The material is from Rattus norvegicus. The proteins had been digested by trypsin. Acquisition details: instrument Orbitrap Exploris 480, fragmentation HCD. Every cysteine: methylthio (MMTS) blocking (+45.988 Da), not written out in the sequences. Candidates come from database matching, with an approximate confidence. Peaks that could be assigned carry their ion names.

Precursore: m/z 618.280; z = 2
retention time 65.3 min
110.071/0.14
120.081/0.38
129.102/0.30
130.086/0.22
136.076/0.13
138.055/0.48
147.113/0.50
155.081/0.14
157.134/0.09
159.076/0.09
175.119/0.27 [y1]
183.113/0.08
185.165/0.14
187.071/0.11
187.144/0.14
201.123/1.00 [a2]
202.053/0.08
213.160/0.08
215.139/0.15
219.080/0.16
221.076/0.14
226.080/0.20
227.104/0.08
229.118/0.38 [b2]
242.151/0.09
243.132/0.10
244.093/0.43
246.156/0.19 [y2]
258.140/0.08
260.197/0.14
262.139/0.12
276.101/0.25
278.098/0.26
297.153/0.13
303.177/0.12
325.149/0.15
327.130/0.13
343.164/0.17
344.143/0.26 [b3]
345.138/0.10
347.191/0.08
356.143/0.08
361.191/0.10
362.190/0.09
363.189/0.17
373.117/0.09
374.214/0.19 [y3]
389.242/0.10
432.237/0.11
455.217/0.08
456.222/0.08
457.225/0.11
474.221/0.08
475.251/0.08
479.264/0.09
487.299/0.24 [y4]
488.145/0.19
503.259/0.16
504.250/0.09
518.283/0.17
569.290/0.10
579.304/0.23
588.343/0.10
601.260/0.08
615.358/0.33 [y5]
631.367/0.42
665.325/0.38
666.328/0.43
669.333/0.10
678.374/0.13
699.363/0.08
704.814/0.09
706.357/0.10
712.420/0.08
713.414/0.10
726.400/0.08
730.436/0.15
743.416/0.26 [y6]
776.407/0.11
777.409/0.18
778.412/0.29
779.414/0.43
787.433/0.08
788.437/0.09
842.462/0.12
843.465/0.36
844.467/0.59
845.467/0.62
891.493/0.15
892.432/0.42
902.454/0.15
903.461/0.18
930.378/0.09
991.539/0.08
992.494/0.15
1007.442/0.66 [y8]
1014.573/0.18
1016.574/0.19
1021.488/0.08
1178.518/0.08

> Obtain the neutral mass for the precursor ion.
1234.545 Da, from (m/z − 1.00728) × 2.

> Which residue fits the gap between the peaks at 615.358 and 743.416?
Delta = 128.058; match: glutamine (Q) (residue mass 128.059).

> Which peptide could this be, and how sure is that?
DLDCQQLQAR
Match confidence: near certain, 99%

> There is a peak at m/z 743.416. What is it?
The peak at m/z 743.416 is assigned to y6, which represents the last 6 residues (QQLQAR), charge 1+.

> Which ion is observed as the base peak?
At m/z 201.123: a2, corresponding to the first 2 residues (DL), charge 1+, minus CO.

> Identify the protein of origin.
Early endosome antigen 1 (Eea1, A0A8I6AIN6), residues 490 to 499.

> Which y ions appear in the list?
y1, y2, y3, y4, y5, y6 and y8.